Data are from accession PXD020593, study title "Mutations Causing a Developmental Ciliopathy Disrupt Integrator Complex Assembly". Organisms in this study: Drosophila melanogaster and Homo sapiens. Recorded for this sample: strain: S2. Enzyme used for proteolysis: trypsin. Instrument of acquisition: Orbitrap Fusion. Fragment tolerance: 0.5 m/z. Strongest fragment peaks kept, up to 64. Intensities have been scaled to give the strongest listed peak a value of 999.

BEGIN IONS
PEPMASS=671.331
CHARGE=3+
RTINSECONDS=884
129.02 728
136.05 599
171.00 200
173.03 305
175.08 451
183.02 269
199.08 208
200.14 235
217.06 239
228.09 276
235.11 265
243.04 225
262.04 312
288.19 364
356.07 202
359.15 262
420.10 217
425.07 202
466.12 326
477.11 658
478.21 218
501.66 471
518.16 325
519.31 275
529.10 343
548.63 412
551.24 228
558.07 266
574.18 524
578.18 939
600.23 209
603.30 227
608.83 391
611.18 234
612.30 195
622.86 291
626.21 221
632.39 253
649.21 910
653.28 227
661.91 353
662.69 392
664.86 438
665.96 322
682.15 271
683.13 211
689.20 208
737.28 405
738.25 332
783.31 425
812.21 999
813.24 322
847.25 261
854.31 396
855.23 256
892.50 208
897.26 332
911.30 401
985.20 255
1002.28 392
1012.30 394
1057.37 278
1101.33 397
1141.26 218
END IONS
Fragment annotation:
- imm(Y), 136.05
- y1, 175.08
- b2, 217.06
- y2-H2O, 228.09
- y4, 420.10
- b9^2, 466.12
- y5, 477.11
- y5 isotope, 478.21
- b10^2, 501.66
- b11^2, 551.24
- y6, 578.18
- y7, 649.21
- b13^2, 682.15
- y8, 812.21
- y8 isotope, 813.24
- y9, 911.30
- b10, 1002.28
- b11, 1101.33
Call: SEM(ox)EGGKPVAVVYATGSSAR, 99%
Chemical formula: C84H138N24O31S; Calculated mass: 2010.9681 Da; Bonds covered: 10 of 19; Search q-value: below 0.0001; From protein: Transcription factor Dp (Dp, Q24318); Neutral mass: 2010.971 Da